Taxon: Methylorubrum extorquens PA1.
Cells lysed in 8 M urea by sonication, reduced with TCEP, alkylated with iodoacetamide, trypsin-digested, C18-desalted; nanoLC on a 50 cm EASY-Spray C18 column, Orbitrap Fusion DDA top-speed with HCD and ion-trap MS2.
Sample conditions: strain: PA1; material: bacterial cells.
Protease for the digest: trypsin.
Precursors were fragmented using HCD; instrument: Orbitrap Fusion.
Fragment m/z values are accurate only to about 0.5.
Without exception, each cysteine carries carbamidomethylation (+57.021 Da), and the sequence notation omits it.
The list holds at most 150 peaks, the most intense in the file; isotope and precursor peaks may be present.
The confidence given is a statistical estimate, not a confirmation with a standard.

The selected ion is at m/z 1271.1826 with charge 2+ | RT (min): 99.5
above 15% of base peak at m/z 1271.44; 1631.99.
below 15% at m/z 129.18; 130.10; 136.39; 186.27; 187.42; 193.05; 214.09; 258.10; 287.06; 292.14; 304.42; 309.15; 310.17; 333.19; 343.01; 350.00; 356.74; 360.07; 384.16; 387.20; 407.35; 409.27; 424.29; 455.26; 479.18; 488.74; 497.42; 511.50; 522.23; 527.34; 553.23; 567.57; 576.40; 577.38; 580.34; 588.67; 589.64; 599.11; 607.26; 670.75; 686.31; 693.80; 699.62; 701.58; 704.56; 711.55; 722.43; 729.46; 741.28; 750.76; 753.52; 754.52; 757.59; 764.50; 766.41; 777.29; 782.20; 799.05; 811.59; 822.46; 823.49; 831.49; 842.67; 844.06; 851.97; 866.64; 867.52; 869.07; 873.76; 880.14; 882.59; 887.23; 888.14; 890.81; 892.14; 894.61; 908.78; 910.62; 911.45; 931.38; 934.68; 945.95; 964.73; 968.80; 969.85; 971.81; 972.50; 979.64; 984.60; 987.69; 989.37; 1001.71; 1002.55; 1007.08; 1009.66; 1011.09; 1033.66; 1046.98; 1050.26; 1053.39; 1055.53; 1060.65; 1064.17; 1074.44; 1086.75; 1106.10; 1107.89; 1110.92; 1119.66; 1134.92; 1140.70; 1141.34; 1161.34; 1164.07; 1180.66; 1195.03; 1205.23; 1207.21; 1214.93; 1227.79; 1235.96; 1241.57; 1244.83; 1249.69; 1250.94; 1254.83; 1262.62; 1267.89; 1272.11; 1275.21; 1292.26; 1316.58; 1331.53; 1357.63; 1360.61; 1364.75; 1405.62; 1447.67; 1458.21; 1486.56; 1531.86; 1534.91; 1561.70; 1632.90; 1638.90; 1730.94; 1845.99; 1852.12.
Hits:
#1 [Carbamyl]-AVIGALKDVPAVNAEIDGQDLVYK (good)
Formula: C113H185N29O37
Calculated monoisotopic mass: 2540.3486 Da
Mass error: +0.8 ppm
Intensity explained: 22%
Bonds covered: 13 of 23
Neutral mass: 2540.351 Da
Residues the ladder does not order: A1-V2, I3-G4, A11-V12, A14-D17, G18-D20, V22-K24
Assignments: y15 (1631.99), y11 (1250.94), y18^2+ (987.69), b9 (910.62), y7 (822.46), b3-H2O (309.15), b4 (384.16), b8 (811.59), a9 (882.59), y17 (1845.99), b5 (455.26), y1-H2O (129.18), b9 iso1 (911.45), a10 (979.64), y7 iso1 (823.49), b11-H2O (1060.65), a2 (186.27), b2 (214.09), y16 (1730.94), y12 (1364.75), y2-H2O (292.14), y3 (409.27), y4 (522.23), y14 (1534.91), y15 iso1 (1632.90)